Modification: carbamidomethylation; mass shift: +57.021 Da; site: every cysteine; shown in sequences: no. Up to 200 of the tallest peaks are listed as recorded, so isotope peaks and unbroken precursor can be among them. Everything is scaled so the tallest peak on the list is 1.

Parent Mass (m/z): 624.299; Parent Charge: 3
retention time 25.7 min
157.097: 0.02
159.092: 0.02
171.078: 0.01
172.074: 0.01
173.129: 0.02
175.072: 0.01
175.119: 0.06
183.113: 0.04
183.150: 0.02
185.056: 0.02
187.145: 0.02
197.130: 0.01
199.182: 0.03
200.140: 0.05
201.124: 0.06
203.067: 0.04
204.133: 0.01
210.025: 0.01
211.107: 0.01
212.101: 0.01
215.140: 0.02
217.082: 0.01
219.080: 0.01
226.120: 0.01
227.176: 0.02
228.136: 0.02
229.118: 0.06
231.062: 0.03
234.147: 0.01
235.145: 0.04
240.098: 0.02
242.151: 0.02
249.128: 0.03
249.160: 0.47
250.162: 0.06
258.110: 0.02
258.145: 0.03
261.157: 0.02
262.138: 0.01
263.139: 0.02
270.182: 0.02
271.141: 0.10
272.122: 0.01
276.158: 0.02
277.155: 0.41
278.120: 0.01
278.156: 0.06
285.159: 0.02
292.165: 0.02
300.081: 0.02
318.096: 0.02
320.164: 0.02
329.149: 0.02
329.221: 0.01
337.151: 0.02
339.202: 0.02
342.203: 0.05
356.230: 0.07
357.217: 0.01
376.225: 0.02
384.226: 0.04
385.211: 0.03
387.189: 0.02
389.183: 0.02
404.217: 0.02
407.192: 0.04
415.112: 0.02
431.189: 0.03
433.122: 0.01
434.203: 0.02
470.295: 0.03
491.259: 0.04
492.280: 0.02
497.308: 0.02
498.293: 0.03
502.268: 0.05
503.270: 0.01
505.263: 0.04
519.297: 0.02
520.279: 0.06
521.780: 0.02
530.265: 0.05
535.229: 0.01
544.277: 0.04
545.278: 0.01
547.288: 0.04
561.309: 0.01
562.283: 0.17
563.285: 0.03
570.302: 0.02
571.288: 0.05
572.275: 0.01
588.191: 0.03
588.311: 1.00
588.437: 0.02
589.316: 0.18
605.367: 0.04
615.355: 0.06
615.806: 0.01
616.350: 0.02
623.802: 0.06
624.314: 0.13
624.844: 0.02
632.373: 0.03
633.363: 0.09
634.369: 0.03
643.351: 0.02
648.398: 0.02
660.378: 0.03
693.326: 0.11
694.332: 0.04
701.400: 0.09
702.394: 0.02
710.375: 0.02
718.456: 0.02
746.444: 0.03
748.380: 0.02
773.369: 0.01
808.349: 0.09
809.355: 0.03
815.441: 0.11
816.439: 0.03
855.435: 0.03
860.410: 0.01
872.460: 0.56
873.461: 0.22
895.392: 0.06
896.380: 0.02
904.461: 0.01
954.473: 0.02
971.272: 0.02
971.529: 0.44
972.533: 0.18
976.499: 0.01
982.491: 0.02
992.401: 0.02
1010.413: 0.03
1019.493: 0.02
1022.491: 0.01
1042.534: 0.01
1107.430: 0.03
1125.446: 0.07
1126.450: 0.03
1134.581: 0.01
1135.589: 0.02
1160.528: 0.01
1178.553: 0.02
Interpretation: YKDILIDDSDMGTQEK, probability 99%
Modified residues: none; Share of listed intensity explained: 18%; Measured neutral mass: 1869.875 Da; Stretches of unproven order: Y1-K2, E15-K16
Matched peaks: 258.145 is y(2)-H2O+, 276.158 is y(2)+, 292.165 is b(2)+, 387.189 is y(3)-NH3+, 389.183 is b(3)-H2O+, 404.217 is y(3)+, 407.192 is b(3)+, 492.280 is a(4)+, 502.268 is b(4)-H2O+, 503.270 is b(4)-H2O+ isotope, 505.263 is y(4)+, 520.279 is b(4)+, 544.277 is y(5)-H2O+, 545.278 is y(5)-H2O+ isotope, 562.283 is y(5)+, 563.285 is y(5)+ isotope, 605.367 is a(5)+, 615.355 is b(5)-H2O+, 633.363 is b(5)+, 634.369 is b(5)+ isotope, 693.326 is y(6)+, 694.332 is y(6)+ isotope, 718.456 is a(6)+, 746.444 is b(6)+, 808.349 is y(7)+, 809.355 is y(7)+ isotope, 895.392 is y(8)+, 976.499 is b(8)+, 992.401 is y(9)-H2O+, 1010.413 is y(9)+, 1107.430 is y(10)-H2O+, 1125.446 is y(10)+, 1126.450 is y(10)+ isotope, 1160.528 is b(10)-H2O+, 1178.553 is b(10)+
Likely also present: LYVGNIPGSATR, 2+, precursor 624.34. Ions: 175.119 is y(1)+, 277.155 is b(2)+, 376.225 is b(3)+, 491.259 is y(5)+, 547.288 is b(5)+, 588.311 is y(6)+, 660.378 is b(6)+, 701.400 is y(7)+, 815.441 is y(8)+, 872.460 is y(9)+, 971.529 is y(10)+

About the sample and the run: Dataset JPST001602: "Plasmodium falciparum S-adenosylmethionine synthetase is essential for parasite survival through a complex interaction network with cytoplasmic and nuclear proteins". Sample details: organism: Plasmodium falciparum; strain: NF54; extract: streptavidin pull-down of biotinylated proteins; method: nanoLC-MS/MS Orbitrap Exploris 480 DDA positive mode. Digestion of the proteins employed trypsin. Fragmentation mode: HCD.